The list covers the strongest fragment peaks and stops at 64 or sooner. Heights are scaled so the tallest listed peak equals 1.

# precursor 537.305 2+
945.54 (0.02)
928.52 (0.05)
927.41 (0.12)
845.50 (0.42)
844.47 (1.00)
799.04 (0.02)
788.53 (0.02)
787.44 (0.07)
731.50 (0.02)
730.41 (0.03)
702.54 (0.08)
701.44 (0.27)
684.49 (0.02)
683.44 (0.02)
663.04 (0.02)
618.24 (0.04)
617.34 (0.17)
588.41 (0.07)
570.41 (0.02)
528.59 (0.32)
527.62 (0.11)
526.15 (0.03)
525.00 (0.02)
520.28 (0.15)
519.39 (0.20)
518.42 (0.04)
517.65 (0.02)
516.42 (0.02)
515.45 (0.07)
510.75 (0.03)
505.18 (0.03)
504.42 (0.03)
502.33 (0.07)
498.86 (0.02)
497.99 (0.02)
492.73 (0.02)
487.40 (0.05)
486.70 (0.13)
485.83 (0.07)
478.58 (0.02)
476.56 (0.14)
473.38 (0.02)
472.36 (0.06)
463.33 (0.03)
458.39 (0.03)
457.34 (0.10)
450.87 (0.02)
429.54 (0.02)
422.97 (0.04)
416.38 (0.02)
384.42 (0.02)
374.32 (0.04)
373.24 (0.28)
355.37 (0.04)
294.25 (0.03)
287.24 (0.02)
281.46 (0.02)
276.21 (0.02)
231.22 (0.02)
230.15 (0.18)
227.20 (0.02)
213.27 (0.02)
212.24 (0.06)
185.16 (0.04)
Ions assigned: 212.24 = b2-H2O; 230.15 = b2; 276.21 = y2; 373.24 = y3; 374.32 = y3+i; 457.34 = b5; 458.39 = b5+i; 486.70 = y9²⁺; 528.59 = precursor-H2O²⁺; 588.41 = b6; 617.34 = y5; 618.24 = y5+i; 683.44 = b7-H2O; 701.44 = b7; 702.54 = b7+i; 730.41 = y6; 787.44 = y7; 788.53 = y7+i; 844.47 = y8; 845.50 = y8+i; 927.41 = b9; 928.52 = b9+i
Best hit: TKGGIMLPEK [very strong, 99%]
Modifications: none
Elemental formula: C47H84N12O14S
Monoisotopic mass: 1072.5951 Da

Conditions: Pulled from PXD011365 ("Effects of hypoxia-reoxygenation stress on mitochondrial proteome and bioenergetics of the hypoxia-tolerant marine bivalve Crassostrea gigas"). Species: Magallana gigas. Sample details: material: gill mitochondria. The proteins underwent trypsin digestion. The method of fragmentation was CID. Fragment masses are of low resolution, good to about 0.5 m/z.